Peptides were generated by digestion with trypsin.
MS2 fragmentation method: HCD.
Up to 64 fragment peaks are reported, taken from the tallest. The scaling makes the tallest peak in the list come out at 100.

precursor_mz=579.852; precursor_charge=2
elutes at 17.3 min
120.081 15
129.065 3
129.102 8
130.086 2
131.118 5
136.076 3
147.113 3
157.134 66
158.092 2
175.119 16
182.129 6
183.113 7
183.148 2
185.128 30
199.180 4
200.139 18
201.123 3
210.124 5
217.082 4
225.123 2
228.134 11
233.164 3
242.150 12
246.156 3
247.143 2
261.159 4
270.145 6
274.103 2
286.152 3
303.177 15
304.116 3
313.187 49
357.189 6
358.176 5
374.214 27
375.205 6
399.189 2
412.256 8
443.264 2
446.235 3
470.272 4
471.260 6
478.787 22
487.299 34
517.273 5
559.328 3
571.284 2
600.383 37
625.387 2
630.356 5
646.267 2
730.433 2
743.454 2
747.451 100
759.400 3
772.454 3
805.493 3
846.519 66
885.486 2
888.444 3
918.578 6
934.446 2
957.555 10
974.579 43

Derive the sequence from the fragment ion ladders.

Precursor m/z 579.852 at 2+ works out to 1157.689 Da neutral mass.

y series | from C-terminus | start H2O + H+ (19.018):
y1 175.119: +156.101 = R
y2 246.156: +71.037 = A
y3 303.177: +57.021 = G
y4 374.214: +71.037 = A
y5 487.299: +113.085 = L/I
y6 600.383: +113.084 = L/I
y7 747.451: +147.068 = F
y8 846.519: +99.068 = V
y9 974.579: +128.060 = Q
MH+ minus the last y ion: 184.12 = possibly A + L/I

b series | from N-terminus | start H+ (1.007):
b2 185.128: +184.121 = possibly A + L/I
b3 313.187: +128.059 = Q
b4 412.256: +99.069 = V
b5 559.328: +147.072 = F

So far the sequence reads {184.121}QVFLLAGAR, with masses in place of the unread parts. I and L are not distinguished.

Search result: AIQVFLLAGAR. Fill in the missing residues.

- AI: calculated 184.121, observed 184.121
The whole peptide comes to 1157.692 Da, against 1157.689 measured.

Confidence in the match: secure
Ion assignments: 120.08 (imm. F); 129.07 (int AG); 157.13 (a2); 158.09 (y1-NH3); 175.12 (y1); 185.13 (b2); 200.14 (int QV-CO); 228.13 (int QV); 233.16 (int FL-CO); 242.15 (int IQ); 246.16 (y2); 247.14 (int VF); 261.16 (int FL); 286.15 (y3-NH3); 303.18 (y3); 313.19 (b3); 357.19 (y4-NH3); 374.21 (y4); 375.21 (int QVF); 412.26 (b4); 470.27 (y5-NH3); 487.30 (y5); 559.33 (b5); 600.38 (y6); 747.45 (y7); 846.52 (y8); 957.56 (y9-NH3); 974.58 (y9)